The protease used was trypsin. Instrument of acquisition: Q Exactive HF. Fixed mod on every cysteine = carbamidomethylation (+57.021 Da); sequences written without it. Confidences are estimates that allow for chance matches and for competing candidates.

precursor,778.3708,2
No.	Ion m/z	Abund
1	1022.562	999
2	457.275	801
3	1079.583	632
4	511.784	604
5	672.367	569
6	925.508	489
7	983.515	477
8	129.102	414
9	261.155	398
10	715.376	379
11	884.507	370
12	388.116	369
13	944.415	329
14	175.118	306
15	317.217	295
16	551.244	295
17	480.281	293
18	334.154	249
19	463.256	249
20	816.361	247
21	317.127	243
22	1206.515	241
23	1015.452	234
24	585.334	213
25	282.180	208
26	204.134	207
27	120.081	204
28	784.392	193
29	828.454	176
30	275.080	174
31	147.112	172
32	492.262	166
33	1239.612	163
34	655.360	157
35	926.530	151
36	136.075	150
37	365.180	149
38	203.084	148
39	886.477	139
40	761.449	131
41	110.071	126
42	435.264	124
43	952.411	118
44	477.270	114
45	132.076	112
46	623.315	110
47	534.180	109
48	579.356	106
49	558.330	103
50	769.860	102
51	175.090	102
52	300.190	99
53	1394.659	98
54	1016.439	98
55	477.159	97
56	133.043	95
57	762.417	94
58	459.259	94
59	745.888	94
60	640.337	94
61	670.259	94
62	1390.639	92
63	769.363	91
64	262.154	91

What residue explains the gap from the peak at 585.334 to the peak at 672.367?
Here the gap is 87.033, a match for serine (S) with its residue mass of 87.032.

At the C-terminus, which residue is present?
K, lysine.

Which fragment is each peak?
y1 +K at 147.112 | y2 +G at 204.134 | y3 +G at 261.155 | y5 +PV at 457.275 | y7 +GA at 585.334 | y8 +S at 672.367 | y10 +GV at 828.454 | y11 +P at 925.508 | y11²⁺ at 463.256 | y12 +P at 1022.562 | y12²⁺ at 511.784 | y13 +G at 1079.583 | y14 +C at 1239.612 | b2 +MA at 203.084 | b3 +N at 317.127 | b4 +C at 477.159 | b5 +G at 534.180 | y1-H2O at 129.102 | a2 at 175.090 | parent-H2O²⁺ at 769.363 | parent-NH3²⁺ at 769.860 | int NC at 275.080 | imm. C(cam) at 133.043

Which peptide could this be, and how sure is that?
MANCGPPGVSGAPVGGK [0.99]

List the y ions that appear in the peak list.
y1, y2, y3, y5, y7, y8, y10, y11, y12, y13 and y14.

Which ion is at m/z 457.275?
m/z 457.275 is identified as y5, representing the last 5 residues (PVGGK), charge 1+.

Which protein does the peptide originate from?
Tubulin polymerization-promoting protein homolog (A0A7M7G5M3), residues 141 to 157.

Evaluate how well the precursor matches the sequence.
The calculated value is m/z 778.3714, and the resulting error is -0.8 ppm.